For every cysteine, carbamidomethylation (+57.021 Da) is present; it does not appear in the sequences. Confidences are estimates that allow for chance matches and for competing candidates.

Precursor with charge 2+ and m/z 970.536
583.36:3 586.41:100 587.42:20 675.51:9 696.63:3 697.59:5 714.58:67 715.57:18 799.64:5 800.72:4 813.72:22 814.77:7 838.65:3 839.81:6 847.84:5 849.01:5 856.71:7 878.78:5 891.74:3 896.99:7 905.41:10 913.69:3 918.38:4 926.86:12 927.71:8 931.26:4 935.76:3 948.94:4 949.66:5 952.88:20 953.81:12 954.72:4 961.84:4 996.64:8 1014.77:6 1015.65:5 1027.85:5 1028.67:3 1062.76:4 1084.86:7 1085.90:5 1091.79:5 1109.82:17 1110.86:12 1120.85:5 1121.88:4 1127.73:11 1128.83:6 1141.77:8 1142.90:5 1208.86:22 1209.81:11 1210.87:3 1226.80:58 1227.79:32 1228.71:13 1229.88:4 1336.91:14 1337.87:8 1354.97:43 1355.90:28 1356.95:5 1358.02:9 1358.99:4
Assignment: no confident match
Precursor neutral mass: 1939.057 Da

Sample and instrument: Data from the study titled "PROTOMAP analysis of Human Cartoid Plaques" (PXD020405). Sample origin: Homo sapiens. Conditions of this sample: material: carotid atherosclerotic plaque tissue; clinical group: carotid atherosclerosis; method: SDS-PAGE in-gel tryptic digest, label-free LC-MS/MS; fraction: gel band 10. enzyme=trypsin. The method of fragmentation was CID. MS2 resolution: low (0.5 m/z tolerance).